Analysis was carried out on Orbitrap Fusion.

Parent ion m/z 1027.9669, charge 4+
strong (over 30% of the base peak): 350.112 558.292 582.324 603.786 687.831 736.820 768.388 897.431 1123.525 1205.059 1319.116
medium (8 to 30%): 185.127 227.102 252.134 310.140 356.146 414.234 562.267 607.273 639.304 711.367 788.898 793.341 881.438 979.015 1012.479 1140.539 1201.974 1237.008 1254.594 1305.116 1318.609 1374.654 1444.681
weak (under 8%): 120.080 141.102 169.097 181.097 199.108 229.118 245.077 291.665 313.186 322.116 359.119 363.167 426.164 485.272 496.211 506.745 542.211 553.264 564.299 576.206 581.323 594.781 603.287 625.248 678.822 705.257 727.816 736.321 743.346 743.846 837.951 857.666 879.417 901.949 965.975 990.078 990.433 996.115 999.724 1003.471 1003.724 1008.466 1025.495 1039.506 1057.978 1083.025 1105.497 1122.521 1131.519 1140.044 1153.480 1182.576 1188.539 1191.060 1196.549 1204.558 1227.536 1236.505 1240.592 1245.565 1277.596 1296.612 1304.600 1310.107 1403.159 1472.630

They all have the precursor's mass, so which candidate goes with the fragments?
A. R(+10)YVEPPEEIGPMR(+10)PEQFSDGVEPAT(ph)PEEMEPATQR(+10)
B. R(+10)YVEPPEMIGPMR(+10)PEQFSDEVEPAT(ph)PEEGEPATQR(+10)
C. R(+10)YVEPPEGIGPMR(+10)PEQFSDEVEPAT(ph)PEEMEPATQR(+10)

Candidate B: R(+10)YVEPPEMIGPMR(+10)PEQFSDEVEPAT(ph)PEEGEPATQR(+10).

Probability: 99%
Fragment annotation: 1319.116 (b22 2+), 582.324 (y5), 1123.525 (y10), 736.820 (y13 2+), 603.786 (y11-H3PO4 2+), 768.388 (y7), 350.112 (PAT(ph) internal), 1205.059 (b20 2+), 687.831 (y13-H3PO4 2+), 897.431 (y8), 558.292 (b4), 562.267 (y10 2+), 1140.539 (b19 2+), 1254.594 (b21 2+), 881.438 (b7), 1374.654 (y13-H3PO4), 1444.681 (b25-H3PO4 2+), 1012.479 (b8), 227.102 (EP internal), 185.127 (y1), 356.146 (PEE internal), 414.234 (y3), 788.898 (b13 2+), 639.304 (y12-H3PO4 2+), 711.367 (y6), 169.097 (PA internal), 1472.630 (y13), 542.211 (PEEGE internal), 1039.506 (b17 2+), 965.975 (b16 2+), 199.108 (y3-NH3 2+), 141.102 (PA-CO internal), 291.665 (y5 2+), 901.949 (b15 2+), 1003.724 (prec-H3PO4 4+ isotope), 313.186 (y2), 1310.107 (b22-H2O 2+), 553.264 (y10-H2O 2+), 1277.596 (y12-H3PO4), 705.257 (PAT(ph)PEE internal), 363.167 (QFS internal), 576.206 (PAT(ph)PE internal), 1003.471 (prec-H3PO4 4+), 879.417 (y8-H2O), 506.745 (b8 2+), 727.816 (y13-H2O 2+), 1196.549 (b20-NH3 2+), 1227.536 (y32 3+), 1083.025 (b18 2+), 1403.159 (b24 2+), 1182.576 (b10), 996.115 (b25 3+), 485.272 (y4), 1008.466 (y9-H2O), 245.077 (DE internal), 229.118 (VE internal), 120.080 (F immonium)